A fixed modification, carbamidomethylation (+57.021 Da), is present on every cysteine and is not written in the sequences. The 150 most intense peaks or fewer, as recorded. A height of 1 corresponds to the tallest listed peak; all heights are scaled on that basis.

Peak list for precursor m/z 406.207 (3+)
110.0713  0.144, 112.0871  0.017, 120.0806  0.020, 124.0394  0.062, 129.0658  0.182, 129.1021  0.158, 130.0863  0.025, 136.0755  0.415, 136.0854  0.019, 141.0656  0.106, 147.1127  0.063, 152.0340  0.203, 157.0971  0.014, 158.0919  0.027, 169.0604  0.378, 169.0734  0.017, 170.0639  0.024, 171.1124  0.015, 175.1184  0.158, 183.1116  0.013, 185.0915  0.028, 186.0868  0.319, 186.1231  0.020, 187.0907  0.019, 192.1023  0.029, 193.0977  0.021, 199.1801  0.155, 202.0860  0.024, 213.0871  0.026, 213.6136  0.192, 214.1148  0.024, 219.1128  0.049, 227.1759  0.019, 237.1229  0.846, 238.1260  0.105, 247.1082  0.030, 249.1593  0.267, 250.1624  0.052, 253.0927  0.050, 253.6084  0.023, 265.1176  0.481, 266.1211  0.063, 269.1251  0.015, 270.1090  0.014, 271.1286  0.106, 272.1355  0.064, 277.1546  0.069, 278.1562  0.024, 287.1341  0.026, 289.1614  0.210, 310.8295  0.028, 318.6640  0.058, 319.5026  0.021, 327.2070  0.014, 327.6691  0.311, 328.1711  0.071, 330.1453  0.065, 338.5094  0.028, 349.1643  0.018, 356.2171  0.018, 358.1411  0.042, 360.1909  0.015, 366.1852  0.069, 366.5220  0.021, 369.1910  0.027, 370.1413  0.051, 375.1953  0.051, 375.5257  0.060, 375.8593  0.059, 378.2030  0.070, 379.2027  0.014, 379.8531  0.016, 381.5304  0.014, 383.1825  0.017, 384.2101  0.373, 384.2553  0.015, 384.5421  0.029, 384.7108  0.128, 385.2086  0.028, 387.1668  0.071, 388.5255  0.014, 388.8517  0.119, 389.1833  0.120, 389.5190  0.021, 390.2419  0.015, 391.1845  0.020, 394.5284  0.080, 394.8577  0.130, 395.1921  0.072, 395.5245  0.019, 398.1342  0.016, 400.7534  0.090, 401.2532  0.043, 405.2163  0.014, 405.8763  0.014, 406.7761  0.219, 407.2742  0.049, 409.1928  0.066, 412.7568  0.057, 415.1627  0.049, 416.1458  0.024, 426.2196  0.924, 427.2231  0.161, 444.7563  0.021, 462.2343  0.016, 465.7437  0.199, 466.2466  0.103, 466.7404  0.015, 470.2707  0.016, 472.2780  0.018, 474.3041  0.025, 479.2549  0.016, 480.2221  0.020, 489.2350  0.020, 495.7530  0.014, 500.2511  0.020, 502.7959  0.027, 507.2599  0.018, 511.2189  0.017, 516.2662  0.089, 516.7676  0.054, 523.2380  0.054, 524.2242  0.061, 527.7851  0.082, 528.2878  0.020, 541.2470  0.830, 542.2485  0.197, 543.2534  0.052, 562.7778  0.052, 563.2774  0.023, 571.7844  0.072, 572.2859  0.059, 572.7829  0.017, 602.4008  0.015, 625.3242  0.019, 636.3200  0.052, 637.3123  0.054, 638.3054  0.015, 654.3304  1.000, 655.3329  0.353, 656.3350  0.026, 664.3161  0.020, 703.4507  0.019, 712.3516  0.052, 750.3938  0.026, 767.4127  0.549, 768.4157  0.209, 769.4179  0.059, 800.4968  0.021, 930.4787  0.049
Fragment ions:
175.1184: y1 +R
289.1614: y2 +N
426.2196: y3 +H
213.6136: y3^2
541.2470: y4 +D
271.1286: y4^2
654.3304: y5 +I
327.6691: y5^2
767.4127: y6 +I
384.2101: y6^2
930.4787: y7 +Y
465.7437: y7^2
310.8295: y7^3
516.2662: y8^2 +T
186.0868: b2 +GQ
287.1341: b3 +T
272.1355: y2-NH3
409.1928: y3-NH3
523.2380: y4-H2O
524.2242: y4-NH3
636.3200: y5-H2O
318.6640: y5-H2O^2
750.3938: y6-NH3
507.2599: y8-H2O^2
571.7844: y9-NH3^2
169.0604: b2-NH3
269.1251: b3-H2O
270.1090: b3-NH3
158.0919: a2
199.1801: II-CO internal
227.1759: II internal
237.1229: TY-CO internal
247.1082: TY-H2O internal
249.1593: YI-CO internal
253.0927: DH internal
265.1176: TY internal
277.1546: YI internal
360.1909: TYI-H2O internal
378.2030: TYI internal
480.2221: IDHN internal
110.0713: imm. H
112.0871: imm. R-NH3
136.0755: imm. Y
170.0639: b2-NH3 isotope
187.0907: b2 isotope
214.1148: y3^2 isotope
238.1260: TY-CO internal isotope
250.1624: YI-CO internal isotope
266.1211: TY internal isotope
278.1562: YI internal isotope
328.1711: y5^2 isotope
379.2027: TYI internal isotope
384.7108: y6^2 isotope
385.2086: y6^2 2nd isotope
427.2231: y3 isotope
466.2466: y7^2 isotope
516.7676: y8^2 isotope
542.2485: y4 isotope
543.2534: y4 2nd isotope
572.2859: y9-NH3^2 isotope
572.7829: y9-NH3^2 2nd isotope
655.3329: y5 isotope
656.3350: y5 2nd isotope
768.4157: y6 isotope
769.4179: y6 2nd isotope
Candidate peptides:
  GQTYIIDHNR [very high, 99%]
Bond coverage: 8 of 9

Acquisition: The sample under study is from Homo sapiens. Fragmentation: HCD.